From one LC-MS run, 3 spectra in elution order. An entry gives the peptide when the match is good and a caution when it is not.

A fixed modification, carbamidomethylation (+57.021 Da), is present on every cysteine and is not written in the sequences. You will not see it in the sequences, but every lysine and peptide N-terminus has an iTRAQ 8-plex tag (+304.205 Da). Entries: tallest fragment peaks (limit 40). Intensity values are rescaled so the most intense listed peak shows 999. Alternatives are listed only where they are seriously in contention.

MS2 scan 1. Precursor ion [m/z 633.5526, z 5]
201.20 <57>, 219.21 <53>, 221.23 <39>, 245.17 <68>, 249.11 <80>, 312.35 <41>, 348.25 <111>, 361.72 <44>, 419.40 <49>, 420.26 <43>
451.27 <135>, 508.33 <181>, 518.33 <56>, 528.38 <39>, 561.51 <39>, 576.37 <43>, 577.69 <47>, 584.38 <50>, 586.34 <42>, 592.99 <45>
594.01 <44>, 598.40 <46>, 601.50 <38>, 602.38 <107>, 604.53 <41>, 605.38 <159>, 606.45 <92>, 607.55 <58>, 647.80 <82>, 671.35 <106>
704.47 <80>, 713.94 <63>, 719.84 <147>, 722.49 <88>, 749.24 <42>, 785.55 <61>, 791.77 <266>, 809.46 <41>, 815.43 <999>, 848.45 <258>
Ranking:
- DSLEPLPTILQAIEEGRPVPVSVPM[Oxidation]R, likely
Precursor neutral mass: 3162.727 Da
Ions assigned: 419.40 is y3 | 518.33 is y4 | 605.38 is y5 | 704.47 is y6 | 791.77 is y14(2+) | 848.45 is b13(2+) | 602.38 is b3-H2O

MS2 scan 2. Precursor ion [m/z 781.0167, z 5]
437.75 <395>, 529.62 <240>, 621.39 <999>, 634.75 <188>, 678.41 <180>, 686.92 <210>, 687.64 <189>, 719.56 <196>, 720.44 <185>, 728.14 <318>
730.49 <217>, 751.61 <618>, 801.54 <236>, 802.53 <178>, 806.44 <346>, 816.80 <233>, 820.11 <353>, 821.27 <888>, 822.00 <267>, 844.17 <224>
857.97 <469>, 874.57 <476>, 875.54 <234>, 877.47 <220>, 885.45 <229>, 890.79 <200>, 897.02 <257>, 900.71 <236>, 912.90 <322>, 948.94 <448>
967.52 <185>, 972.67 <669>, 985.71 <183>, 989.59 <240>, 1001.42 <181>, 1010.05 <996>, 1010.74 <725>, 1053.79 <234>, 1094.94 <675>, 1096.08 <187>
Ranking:
- STQPGVIASQVLDLRDDEFAVSSVLASDVIHATR, very likely
Molecular formula: C162[13C]7H278N47[15N]O57
Intensity explained: 29%
Precursor neutral mass: 3900.047 Da
Ions assigned: 728.14 is y14(2+) | 1094.94 is y20(2+) | 806.44 is y22(3+) | 1010.05 is y28(3+) | 621.39 is b3 | 874.57 is b6 | 875.54 is b6 iso1

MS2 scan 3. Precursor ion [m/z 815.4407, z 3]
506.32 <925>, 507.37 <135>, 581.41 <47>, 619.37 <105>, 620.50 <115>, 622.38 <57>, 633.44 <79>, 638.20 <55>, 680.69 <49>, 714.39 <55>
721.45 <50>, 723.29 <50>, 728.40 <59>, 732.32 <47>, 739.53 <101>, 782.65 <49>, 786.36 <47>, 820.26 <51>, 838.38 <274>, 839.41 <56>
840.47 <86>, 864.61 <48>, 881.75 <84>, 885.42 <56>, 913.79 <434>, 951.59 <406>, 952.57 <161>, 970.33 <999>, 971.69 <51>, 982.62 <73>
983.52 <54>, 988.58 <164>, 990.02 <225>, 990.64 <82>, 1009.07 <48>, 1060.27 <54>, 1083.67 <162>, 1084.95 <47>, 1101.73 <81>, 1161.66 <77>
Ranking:
- SSVGVGVVGGLLYAVGGYDGASR, toss-up
- LYASAFSERYLGM[Oxidation]PSK, long shot
More than one peptide fits the precursor and some of the fragments.
Precursor neutral mass: 2443.300 Da
Ions assigned, assuming the first: 782.65 is y8 | 881.75 is y9 | 990.02 is b8 | 864.61 is y9-NH3

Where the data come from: This sample is of Rattus rattus origin. Sample conditions: material: INS-1E insulinoma cells; strain: INS-1E. For digestion, trypsin was used. Recorded with CID fragmentation (instrument: LTQ Orbitrap Velos). Low-resolution MS/MS; allow 0.5 m/z on fragment masses.